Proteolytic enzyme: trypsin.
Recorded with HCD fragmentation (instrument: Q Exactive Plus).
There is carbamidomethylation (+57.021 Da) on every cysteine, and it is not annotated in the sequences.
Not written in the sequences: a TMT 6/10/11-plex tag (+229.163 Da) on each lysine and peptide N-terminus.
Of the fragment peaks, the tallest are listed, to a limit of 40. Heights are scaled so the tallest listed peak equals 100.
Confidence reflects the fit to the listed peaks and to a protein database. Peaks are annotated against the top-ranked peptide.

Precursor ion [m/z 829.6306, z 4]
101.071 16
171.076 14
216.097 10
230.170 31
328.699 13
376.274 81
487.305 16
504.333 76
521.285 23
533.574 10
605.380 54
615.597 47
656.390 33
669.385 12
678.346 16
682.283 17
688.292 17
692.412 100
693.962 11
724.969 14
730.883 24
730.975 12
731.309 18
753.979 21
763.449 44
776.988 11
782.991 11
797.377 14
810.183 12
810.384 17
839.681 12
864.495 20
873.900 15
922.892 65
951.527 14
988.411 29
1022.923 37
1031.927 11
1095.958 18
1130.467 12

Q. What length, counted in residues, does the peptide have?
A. Residues: 25.

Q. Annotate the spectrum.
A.
376.27  y_1
504.33  y_2
605.38  y_3
692.41  y_4
763.45  y_5
864.50  y_6
951.53  y_7
669.39  b_4
521.29  b_7++
678.35  b_10++
533.57  b_11+++
922.89  b_13++
615.60  b_13+++
988.41  b_14++
1031.93  b_15++
688.29  b_15+++
1095.96  b_16++
730.98  b_16+++
487.31  y_2-NH3
1022.92  b_15-H2O++
1130.47  b_17-H2O++
216.10  int(SQ)
101.07  imm(Q)
230.17  whole tag
731.31  b_16+++ M+1

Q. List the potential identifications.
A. {"RAPDRTDNAEY(ph)MDMSQSSSTASTQK": "strong"}

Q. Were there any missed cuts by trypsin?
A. The peptide has 2, after R1 and R5.

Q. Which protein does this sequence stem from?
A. Insulin receptor substrate 2-B (irs4b, A0A8M3B1G1), residues 752 to 776.